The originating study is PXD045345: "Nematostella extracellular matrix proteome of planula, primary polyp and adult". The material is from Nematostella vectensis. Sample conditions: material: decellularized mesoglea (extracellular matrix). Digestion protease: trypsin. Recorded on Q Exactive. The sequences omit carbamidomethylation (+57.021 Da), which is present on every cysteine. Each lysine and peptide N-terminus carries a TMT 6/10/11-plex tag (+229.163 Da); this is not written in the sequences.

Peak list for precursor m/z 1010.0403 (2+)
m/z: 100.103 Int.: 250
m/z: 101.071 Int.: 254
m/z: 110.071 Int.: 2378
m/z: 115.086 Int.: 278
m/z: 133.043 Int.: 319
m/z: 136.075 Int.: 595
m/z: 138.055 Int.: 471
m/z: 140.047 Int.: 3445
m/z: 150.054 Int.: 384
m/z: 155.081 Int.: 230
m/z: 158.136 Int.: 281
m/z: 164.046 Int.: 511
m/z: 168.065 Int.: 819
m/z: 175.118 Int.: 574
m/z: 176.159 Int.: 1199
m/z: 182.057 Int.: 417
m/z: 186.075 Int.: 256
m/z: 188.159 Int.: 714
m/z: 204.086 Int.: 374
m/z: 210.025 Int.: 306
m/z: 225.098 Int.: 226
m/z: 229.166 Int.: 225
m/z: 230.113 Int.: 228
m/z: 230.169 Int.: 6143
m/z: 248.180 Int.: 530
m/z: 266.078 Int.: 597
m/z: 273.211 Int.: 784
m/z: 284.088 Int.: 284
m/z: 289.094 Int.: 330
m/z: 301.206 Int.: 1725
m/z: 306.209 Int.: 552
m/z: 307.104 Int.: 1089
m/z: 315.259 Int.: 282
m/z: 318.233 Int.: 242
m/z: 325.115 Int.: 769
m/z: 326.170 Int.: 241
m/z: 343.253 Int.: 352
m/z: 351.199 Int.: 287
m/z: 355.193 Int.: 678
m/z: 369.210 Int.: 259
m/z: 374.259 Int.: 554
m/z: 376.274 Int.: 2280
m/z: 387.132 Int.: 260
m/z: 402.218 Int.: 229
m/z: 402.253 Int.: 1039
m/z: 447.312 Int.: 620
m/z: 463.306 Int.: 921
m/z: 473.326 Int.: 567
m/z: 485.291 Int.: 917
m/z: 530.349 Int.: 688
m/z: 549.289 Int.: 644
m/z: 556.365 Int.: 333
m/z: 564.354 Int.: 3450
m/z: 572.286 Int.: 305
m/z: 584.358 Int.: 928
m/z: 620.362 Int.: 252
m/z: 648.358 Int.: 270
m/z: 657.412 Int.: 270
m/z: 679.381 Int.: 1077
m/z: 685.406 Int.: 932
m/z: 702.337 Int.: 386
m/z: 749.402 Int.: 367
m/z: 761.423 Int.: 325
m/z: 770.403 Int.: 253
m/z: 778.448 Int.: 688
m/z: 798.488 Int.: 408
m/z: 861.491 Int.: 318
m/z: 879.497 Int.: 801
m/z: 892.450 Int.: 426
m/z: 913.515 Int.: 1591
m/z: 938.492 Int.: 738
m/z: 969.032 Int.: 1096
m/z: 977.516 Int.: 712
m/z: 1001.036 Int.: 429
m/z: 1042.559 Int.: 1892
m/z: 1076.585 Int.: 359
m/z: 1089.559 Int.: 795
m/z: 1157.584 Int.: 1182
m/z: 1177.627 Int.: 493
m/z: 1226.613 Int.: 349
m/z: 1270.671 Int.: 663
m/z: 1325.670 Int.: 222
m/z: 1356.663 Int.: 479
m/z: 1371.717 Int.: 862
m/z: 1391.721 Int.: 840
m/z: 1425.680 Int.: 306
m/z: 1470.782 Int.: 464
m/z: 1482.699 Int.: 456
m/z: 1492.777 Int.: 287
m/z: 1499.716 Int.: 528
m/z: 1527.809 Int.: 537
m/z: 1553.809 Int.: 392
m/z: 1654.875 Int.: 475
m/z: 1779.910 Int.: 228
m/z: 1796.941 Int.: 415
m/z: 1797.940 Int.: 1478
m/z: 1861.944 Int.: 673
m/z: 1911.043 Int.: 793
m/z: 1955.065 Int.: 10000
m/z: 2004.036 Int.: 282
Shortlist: {"ATM(+15.99)VTLDYTVDTSK": "almost certain, 99%"}
Modifications: oxidation on M3
Molecular formula: C82[13C]8H149N17[15N]2O30S
Monoisotopic mass: 2018.0648 Da
Share of listed intensity explained: 44%
Cleavages seen: 13 of 13
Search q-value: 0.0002
Organism: Nematostella vectensis
Observed mass: 2018.066 Da
Fragment annotation:
* 136.075 = imm(Y)
* 230.169 = cleaved tag
* 273.211 = a1
* 301.206 = b1
* 374.259 = a2
* 376.274 = y1
* 402.253 = b2
* 463.306 = y2
* 485.291 = b3-CH4SO
* 549.289 = b3
* 564.354 = y3
* 584.358 = b4-CH4SO
* 620.362 = a4
* 648.358 = b4
* 679.381 = y4
* 685.406 = b5-CH4SO
* 749.402 = b5
* 761.423 = y5-NH3
* 778.448 = y5
* 798.488 = b6-CH4SO
* 861.491 = y6-H2O
* 879.497 = y6
* 913.515 = b7-CH4SO
* 977.516 = b7
* 1001.036 = p-H2O++
* 1042.559 = y7
* 1076.585 = b8-CH4SO
* 1157.584 = y8
* 1177.627 = b9-CH4SO
* 1270.671 = y9
* 1371.717 = y10
* 1391.721 = b11-CH4SO
* 1470.782 = y11
* 1492.777 = b12-CH4SO
* 1654.875 = y13-CH4SO